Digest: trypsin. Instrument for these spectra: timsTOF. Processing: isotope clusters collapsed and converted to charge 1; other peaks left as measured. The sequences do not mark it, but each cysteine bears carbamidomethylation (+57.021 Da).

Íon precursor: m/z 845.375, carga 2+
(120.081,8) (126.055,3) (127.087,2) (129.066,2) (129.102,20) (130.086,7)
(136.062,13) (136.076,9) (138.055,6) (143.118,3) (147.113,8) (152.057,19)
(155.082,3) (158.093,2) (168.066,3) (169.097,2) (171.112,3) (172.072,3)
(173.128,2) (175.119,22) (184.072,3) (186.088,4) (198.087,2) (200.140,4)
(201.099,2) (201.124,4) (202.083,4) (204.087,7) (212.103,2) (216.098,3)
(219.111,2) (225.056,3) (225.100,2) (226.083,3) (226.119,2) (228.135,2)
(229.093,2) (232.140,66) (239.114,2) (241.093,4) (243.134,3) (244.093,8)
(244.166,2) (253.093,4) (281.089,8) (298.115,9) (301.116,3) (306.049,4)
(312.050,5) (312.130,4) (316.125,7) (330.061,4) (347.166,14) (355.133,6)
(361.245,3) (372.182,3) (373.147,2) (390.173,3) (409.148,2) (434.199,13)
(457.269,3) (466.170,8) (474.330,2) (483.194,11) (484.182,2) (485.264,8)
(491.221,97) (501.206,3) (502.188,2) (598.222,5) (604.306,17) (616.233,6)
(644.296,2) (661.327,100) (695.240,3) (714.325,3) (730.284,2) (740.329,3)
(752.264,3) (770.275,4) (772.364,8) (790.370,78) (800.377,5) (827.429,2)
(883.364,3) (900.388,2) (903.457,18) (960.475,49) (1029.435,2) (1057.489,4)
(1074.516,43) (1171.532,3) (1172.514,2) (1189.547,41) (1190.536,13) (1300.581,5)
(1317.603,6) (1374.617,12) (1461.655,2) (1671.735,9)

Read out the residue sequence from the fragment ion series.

Neutral precursor mass: 1688.735 Da, from m/z 845.375 at charge 2+.

y ladder as read from the C-terminus, with water plus a proton (19.018) as the base:
y1 175.119: +156.101 = R
y2 232.140: +57.021 = G
y3 347.166: +115.026 = D
y4 434.199: +87.033 = S
y5 491.221: +57.022 = G
y6 604.306: +113.085 = L/I
y7 661.327: +57.021 = G
y8 790.370: +129.043 = E
y9 903.457: +113.087 = L/I
y10 960.475: +57.018 = G
y11 1074.516: +114.041 = N
y12 1189.547: +115.031 = D
y13 1317.603: +128.056 = Q
y14 1374.617: +57.014 = G
y15 1461.655: +87.038 = S
End of the y ladder to MH+: 228.09 = a gap (could be M + P, or N + N, in either order)

The b series is read from the N-terminus and starts from a proton (1.007):
b? 172.072: +171.065 = a gap (could be G + N, in either order)
b? 229.093: +57.021 = G
b? 316.125: +87.032 = S
b? 373.147: +57.022 = G
b? 501.206: +128.059 = Q
b? 616.233: +115.027 = D
b? 900.388: +284.155 = a gap (could be Q + R, in either order)

The steps fix <171.065>GSGQDNGLEGLGSDGR, where a mass stands for residues that they leave open. L stands for leucine or isoleucine, which have the same mass.

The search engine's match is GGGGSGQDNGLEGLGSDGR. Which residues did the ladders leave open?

The gap of 171.065 is GGG, calculated 171.064.
The peptide's calculated mass is 1688.735 Da.

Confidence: confident, 99%
Interpreted peaks: y7 (661.327), y5 (491.221), y8 (790.370), y2 (232.140), y10 (960.475), y11 (1074.516), y12 (1189.547), y1 (175.119), y9 (903.457), y6 (604.306), y3 (347.166), y4 (434.199), y14 (1374.617), b7-H2O (483.194), b5-H2O (298.115), y8-H2O (772.364), internal-QD (244.093), b5 (316.125), b6-H2O (355.133), b8 (616.233), y13 (1317.603), y13-NH3 (1300.581), b8-H2O (598.222), internal-GGS (202.083), internal-GQ (186.088), y11-NH3 (1057.489), b10-NH3 (770.275), internal-LE (243.134), internal-GGS-H2O (184.072), internal-GL-CO (143.118), y12-H2O (1171.532), internal-QD-CO (216.098), b7 (501.206), internal-GL (171.112), internal-GQD (301.116), b3 (172.072), b7-NH3 (484.182), y15 (1461.655), y12-NH3 (1172.514), b11 (900.388), b4 (229.093), internal-GLG (228.135), b6 (373.147), y7-NH3 (644.296), y1-NH3 (158.093), a4 (201.099)